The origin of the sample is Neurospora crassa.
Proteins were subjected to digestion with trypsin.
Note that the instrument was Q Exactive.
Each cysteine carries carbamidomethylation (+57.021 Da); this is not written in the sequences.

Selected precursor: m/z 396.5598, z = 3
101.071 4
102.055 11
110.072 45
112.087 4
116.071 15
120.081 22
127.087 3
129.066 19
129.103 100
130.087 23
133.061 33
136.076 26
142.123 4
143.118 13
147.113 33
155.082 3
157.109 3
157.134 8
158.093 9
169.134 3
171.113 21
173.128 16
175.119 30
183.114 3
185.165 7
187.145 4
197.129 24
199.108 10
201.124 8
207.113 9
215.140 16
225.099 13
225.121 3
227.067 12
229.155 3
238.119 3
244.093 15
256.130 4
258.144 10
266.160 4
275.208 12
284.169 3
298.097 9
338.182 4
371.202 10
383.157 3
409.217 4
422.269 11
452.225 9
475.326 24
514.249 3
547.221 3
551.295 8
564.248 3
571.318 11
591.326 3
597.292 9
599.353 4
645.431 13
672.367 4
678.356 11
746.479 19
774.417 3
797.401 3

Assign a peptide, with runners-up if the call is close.
DQTPTGISLKK - secure, 99%

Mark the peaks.
* 101.07 = immonium Q
* 129.10 = y1-H2O+
* 130.09 = y1-NH3+
* 147.11 = y1+
* 227.07 = b2-NH3+
* 238.12 = internal PTG-H2O
* 244.09 = b2+
* 256.13 = internal PTG
* 258.14 = internal GIS
* 275.21 = y2+
* 422.27 = y8++
* 475.33 = y4+
* 645.43 = y6+
* 746.48 = y7+

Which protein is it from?
Large ribosomal subunit protein uL22m (mrpl22, Q7S5N0), residues 128 to 138.